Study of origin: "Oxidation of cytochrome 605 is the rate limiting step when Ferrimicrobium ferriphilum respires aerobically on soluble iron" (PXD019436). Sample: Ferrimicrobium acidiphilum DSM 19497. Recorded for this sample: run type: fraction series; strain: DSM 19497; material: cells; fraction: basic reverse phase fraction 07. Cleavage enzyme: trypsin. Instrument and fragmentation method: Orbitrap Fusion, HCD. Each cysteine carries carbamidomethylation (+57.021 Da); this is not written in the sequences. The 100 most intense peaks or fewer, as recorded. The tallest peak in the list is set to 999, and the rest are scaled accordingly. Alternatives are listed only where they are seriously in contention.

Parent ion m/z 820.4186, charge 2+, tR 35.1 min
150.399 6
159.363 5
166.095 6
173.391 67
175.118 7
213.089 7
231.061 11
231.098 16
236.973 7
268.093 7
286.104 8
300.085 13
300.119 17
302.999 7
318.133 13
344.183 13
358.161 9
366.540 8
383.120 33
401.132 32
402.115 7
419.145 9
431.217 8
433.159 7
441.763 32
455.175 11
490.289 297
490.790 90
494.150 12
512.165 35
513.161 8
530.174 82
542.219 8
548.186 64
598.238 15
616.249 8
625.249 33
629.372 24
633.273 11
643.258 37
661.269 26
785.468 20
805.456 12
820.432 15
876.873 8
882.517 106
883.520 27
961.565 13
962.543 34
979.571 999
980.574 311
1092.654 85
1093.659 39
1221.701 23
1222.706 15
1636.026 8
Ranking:
1. DDSTELPPGVNQLVR (confidence 99%)
Molecular formula: C69H114N20O26
Precursor error: +0.8 ppm
Bonds covered: 8 of 14
Organism: Ferrimicrobium acidiphilum
Neutral mass: 1638.823 Da
Peaks accounted for: 175.118 [y1]; 213.089 [internal-TE-H2O]; 231.061 [b2]; 231.098 [internal-TE]; 300.085 [b3-H2O]; 300.119 [internal-STE-H2O]; 318.133 [internal-STE]; 344.183 [internal-TEL]; 401.132 [b4-H2O]; 419.145 [b4]; 431.217 [internal-STEL]; 433.159 [internal-DSTE]; 441.763 [y8^2]; 490.289 [y9^2]; 490.790 [y9^2 13C]; 530.174 [b5-H2O]; 548.186 [b5]; 629.372 [y5]; 633.273 [a6]; 643.258 [b6-H2O]; 661.269 [b6]; 785.468 [y7]; 882.517 [y8]; 883.520 [y8 13C]; 962.543 [y9-NH3]; 979.571 [y9]; 980.574 [y9 13C]; 1092.654 [y10]; 1093.659 [y10 13C]; 1221.701 [y11]; 1222.706 [y11 13C]